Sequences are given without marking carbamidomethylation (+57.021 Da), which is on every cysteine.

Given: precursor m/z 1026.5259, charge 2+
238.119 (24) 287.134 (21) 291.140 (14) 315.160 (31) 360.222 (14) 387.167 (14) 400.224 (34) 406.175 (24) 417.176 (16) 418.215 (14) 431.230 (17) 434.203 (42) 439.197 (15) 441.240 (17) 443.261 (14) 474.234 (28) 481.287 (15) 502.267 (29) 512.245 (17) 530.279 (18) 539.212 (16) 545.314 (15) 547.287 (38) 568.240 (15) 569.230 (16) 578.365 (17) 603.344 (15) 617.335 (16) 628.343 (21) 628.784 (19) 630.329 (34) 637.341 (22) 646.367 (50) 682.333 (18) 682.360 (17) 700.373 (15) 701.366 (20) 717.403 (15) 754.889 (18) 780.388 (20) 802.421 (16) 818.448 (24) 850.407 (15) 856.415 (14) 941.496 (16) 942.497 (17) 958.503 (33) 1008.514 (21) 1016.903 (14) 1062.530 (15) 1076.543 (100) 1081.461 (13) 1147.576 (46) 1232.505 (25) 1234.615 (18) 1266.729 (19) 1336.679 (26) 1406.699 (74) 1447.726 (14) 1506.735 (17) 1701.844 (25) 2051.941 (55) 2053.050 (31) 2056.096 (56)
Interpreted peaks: 1076.543: y9 | 1406.699: y13 | 646.367: b6 | 1147.576: y10 | 434.203: b4 | 547.287: b5 | 958.503: b10-18 | 818.448: b8 | 628.343: b6-18 | 287.134: b3 | 780.388: y6 | 1234.615: y11 | 417.176: b4-17 | 700.373: b7-17 | 568.240: y4 | 717.403: b7 | 387.167: y3-18
Best match: TNAFLVATSAPQAVLYN(+0.98)DR
ID confidence: medium, 75%
Close rivals: something else (very low, 25%)

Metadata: The sample is from Homo sapiens. Protein digestion was performed with trypsin. Which instrument? timsTOF Pro. Fragments with a clear isotope pattern were recalculated as singly charged ions.